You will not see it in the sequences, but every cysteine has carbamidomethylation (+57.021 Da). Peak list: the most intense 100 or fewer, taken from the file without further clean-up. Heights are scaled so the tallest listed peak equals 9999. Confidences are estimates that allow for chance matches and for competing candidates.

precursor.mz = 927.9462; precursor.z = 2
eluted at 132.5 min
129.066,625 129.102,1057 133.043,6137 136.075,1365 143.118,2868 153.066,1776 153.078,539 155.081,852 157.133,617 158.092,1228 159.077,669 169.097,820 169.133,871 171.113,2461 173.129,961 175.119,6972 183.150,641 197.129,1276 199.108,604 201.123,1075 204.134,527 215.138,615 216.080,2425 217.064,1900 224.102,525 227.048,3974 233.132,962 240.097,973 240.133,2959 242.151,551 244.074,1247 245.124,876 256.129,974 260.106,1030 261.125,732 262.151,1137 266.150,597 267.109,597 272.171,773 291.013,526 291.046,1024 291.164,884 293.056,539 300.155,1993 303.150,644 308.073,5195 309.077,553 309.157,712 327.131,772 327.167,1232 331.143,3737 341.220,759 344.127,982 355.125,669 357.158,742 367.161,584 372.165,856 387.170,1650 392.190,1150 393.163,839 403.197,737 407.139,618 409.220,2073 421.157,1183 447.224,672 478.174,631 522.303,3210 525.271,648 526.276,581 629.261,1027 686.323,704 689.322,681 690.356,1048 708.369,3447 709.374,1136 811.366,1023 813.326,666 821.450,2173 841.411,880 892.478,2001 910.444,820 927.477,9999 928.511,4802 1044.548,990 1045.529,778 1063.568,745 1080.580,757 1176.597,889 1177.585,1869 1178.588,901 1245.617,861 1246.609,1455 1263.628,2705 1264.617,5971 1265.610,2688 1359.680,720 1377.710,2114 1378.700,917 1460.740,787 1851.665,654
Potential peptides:
* AVCM[Oxidation]ISN[Ammonia-loss]STAIGEIFSR (prob. 70%)
Observed mass: 1853.878 Da
Interpreted peaks: 133.043 is immonium C(cam), 143.118 is a2, 158.092 is y1-NH3, 171.113 is b2, 175.119 is y1, 242.151 is int. AIG, 245.124 is y2-NH3, 262.151 is y2, 300.155 is int. IGE, 303.150 is a3, 331.143 is b3, 392.190 is y3-NH3, 407.139 is int. VCM[Oxidation], 409.220 is y3, 421.157 is int. CM[Oxidation]I, 447.224 is int. GEIF, 478.174 is b4, 522.303 is y4, 690.356 is y6-H2O, 708.369 is y6, 709.374 is y6 13C, 821.450 is y7, 1177.585 is y11, 1178.588 is y11 13C, 1246.609 is y12-H2O, 1264.617 is y12, 1265.610 is y12 13C, 1359.680 is y13-H2O, 1377.710 is y13, 1460.740 is y14-CH4SO

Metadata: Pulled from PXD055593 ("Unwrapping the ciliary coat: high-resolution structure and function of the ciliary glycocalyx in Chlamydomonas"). The biological source of the sample is Chlamydomonas reinhardtii. The sample: strain: M32; genotype: wild type; material: isolated cilia. Proteolysis: trypsin. The fragmentation method was HCD, and the measurements were made on Q Exactive HF.